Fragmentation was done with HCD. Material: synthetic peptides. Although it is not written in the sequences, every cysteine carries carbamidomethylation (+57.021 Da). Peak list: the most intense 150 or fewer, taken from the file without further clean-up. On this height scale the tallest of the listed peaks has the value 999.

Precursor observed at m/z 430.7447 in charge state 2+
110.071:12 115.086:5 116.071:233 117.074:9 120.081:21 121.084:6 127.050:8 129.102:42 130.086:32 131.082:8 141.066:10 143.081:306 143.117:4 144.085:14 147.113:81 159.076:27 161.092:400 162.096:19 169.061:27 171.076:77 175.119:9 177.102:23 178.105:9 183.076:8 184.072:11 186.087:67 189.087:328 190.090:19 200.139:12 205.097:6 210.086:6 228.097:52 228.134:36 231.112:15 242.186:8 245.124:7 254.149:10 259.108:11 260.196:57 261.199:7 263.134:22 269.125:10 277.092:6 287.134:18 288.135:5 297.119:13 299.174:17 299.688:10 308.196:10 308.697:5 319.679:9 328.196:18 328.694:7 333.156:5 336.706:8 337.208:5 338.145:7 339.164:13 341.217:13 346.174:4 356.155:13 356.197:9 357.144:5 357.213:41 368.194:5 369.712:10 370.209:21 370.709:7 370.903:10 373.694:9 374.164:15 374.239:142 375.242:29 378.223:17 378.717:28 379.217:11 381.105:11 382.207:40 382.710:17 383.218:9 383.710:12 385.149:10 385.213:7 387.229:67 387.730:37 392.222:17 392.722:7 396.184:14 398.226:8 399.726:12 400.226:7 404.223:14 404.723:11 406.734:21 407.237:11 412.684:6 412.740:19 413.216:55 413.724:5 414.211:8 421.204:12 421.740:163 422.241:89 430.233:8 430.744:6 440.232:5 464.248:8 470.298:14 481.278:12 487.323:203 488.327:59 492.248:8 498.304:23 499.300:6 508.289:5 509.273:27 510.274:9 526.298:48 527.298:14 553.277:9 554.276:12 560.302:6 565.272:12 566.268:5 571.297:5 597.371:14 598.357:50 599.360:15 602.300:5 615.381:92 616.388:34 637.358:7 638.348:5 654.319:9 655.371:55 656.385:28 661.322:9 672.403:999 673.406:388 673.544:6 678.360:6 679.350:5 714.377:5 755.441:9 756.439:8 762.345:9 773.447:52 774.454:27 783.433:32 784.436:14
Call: STGQINLK (high)
Modifications: none | Formula: C36H65N11O13 | Theoretical neutral mass: 859.4763 Da | Explained intensity: 72% | Order not shown by the fragments: none
Peak annotations: 129.102 = y1-H2O | 130.086 = y1-NH3 | 131.082 = int TG-CO | 141.066 = int TG-H2O | 147.113 = y1 | 159.076 = int TG | 161.092 = a2 | 162.096 = a2 iso1 | 171.076 = b2-H2O | 186.087 = int GQ | 189.087 = b2 | 190.090 = b2 iso1 | 200.139 = int IN-CO | 228.097 = b3-H2O | 228.134 = int IN | 242.186 = y2-H2O | 260.196 = y2 | 261.199 = y2 iso1 | 269.125 = int TGQ-H2O | 287.134 = int TGQ | 288.135 = int TGQ iso1 | 308.196 = y5++ | 308.697 = y5++ iso1 | 328.196 = y6-NH3++ | 328.694 = y6-NH3++ iso1 | 336.706 = y6++ | 337.208 = y6++ iso1 | 341.217 = int INL | 346.174 = a4 | 356.155 = b4-H2O | 357.144 = b4-NH3 | 357.213 = y3-NH3 | 374.164 = b4 | 374.239 = y3 | 375.242 = y3 iso1 | 378.223 = y7-H2O++ | 378.717 = y7-NH3++ | 379.217 = y7-NH3++ iso1 | 387.229 = y7++ | 387.730 = y7++ iso1 | 413.216 = int GQIN | 421.740 = precursor-H2O++ | 422.241 = precursor-H2O++ iso1 | 430.744 = precursor++ | 470.298 = y4-NH3 | 487.323 = y4 | 488.327 = y4 iso1 | 598.357 = y5-NH3 | 599.360 = y5-NH3 iso1 | 615.381 = y5 | 616.388 = y5 iso1 | 655.371 = y6-NH3 | 672.403 = y6 | 673.406 = y6 iso1 | 714.377 = b7 | 755.441 = y7-H2O | 756.439 = y7-H2O iso1 | 773.447 = y7 | 774.454 = y7 iso1